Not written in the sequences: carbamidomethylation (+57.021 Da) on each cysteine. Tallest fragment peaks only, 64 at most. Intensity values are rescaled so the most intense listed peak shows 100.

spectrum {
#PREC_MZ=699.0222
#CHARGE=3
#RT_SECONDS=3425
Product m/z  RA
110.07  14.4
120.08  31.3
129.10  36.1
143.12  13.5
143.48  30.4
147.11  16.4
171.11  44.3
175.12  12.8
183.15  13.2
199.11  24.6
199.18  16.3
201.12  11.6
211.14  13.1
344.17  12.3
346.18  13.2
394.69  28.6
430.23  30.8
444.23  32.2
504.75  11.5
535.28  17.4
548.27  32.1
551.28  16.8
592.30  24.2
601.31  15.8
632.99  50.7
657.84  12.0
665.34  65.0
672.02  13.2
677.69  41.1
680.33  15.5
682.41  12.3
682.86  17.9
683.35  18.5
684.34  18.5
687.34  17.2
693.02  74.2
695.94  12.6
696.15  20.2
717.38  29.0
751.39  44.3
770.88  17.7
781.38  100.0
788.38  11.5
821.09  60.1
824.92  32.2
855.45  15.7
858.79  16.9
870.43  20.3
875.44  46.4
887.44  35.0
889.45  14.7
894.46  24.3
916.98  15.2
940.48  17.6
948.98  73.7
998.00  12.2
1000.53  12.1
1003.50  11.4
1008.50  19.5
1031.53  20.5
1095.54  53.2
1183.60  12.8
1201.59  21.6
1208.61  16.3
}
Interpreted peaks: y1 (147.11); y4 (551.28); y5 (680.33); y6 (781.38); y7 (894.46); y8 (1008.50); y8 2+ (504.75); y9 (1095.54); y9 2+ (548.27); y10 (1208.61); y12 2+ (682.86); y13 2+ (751.39); y14 2+ (824.92); y15 2+ (875.44); y16 2+ (948.98); y16 3+ (632.99); y17 3+ (665.34); b2 (199.11); b3 (346.18); b7 (788.38); b7 2+ (394.69); b8 (887.44); b8 2+ (444.23); b9 (1000.53); b11 (1201.59); b11 2+ (601.31); b12 2+ (657.84); y1-H2O (129.10); y6-CH4SO (717.38); y9-CH4SO (1031.53); y16-CH4SO 2+ (916.98); y16-NH3 2+ (940.48); b10-H2O 2+ (535.28); b11-H2O (1183.60); b11-H2O 2+ (592.30); a2 (171.11); p-CH4SO 3+ (677.69); p-H2O 3+ (693.02); internal IS (201.12); immonium H (110.07); immonium F (120.08); y12 2+ isotope (683.35)
Candidate sequences:
  TPFTFHGVISNITEM(ox)KEK 99%
Mods: oxidation on M15
Molecular formula: C94H147N23O29S
Monoisotopic mass: 2094.0456 Da
Bonds covered: 15 of 17
Protein: Zinc finger protein sdc-3 (sdc-3, P34706)
Species: Caenorhabditis elegans
Cleavage: one end was not made by the enzyme

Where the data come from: Organism(s): Caenorhabditis elegans. Sample conditions: treatment: BS3 cross-linking; dose: 0.5 mM BS3; extract: in-gel trypsin digest of cross-linked bands. The protease here was trypsin. The mass spectrometer used for acquisition was Orbitrap Ascend.